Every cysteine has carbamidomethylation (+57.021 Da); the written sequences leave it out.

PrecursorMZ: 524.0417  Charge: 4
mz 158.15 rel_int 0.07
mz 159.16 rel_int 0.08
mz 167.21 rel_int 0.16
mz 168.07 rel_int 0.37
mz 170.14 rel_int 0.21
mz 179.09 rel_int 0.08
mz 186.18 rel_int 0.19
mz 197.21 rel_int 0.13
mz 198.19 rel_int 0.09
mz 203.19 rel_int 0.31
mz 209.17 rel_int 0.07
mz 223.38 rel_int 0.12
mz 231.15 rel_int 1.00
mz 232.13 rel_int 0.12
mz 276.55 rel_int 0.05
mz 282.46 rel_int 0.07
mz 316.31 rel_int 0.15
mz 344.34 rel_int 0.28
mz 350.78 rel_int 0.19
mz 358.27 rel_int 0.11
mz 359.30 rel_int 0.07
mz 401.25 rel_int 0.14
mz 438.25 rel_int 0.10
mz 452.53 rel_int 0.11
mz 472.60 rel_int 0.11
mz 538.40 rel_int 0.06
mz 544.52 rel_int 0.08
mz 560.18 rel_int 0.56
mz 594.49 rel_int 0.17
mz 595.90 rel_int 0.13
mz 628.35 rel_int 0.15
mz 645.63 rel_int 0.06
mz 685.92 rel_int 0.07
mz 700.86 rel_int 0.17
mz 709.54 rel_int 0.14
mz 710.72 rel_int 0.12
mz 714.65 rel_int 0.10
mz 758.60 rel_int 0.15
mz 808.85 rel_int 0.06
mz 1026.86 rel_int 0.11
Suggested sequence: TEIGAATFIALDKMAVWKK [probable]
PTMs: none | Monoisotopic mass: 2092.1391 Da | Mass error: -0.7 ppm | Explained intensity: 41% | Precursor neutral mass: 2092.138 Da | Residues the ladder does not order: T1-E2, A5-K19
Peak annotations: 159.16 = immonium W, 203.19 = a2+, 231.15 = b2+, 316.31 = a3+ or y5++, 344.34 = b3+, 401.25 = b4+, 560.18 = y9++ or y4+, 758.60 = b15-H2O++

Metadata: The sample was taken from Gallus gallus. Digestion of the proteins employed trypsin. The peptides were measured on LTQ Orbitrap Velos. Low-resolution MS/MS; allow 0.5 m/z on fragment masses.